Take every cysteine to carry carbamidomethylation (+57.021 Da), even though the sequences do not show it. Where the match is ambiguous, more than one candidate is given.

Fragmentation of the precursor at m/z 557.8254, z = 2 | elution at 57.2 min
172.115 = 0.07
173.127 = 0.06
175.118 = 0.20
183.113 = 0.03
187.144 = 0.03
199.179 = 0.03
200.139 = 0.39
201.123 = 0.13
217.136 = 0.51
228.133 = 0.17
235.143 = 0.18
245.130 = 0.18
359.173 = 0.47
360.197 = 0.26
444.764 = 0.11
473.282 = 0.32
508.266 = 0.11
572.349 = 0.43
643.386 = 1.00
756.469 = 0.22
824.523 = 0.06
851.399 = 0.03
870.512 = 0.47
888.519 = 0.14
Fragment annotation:
175.118	y1
360.197	y4
473.282	y5
572.349	y6
643.386	y7
756.469	y8
870.512	y9
245.130	b2
359.173	b3
217.136	a2
200.139	internal LN-CO
228.133	internal LN
ID: MLNIAVIGAGR
Match confidence: 99%
Mods: none | Calculated mass: 1113.6328 Da | Matched intensity: 83% | Backbone bonds with an ion: 7 of 10 | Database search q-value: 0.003 | Neutral mass: 1113.636 Da | Residues the ladder does not order: M1-L2, G8-G10

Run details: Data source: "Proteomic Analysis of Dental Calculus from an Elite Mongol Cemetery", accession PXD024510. The sample: organism: Homo sapiens; material: dental calculus (archaeological); extract: SP3 protein extraction, trypsin digest. The sample was digested using trypsin. Source instrument: Q Exactive.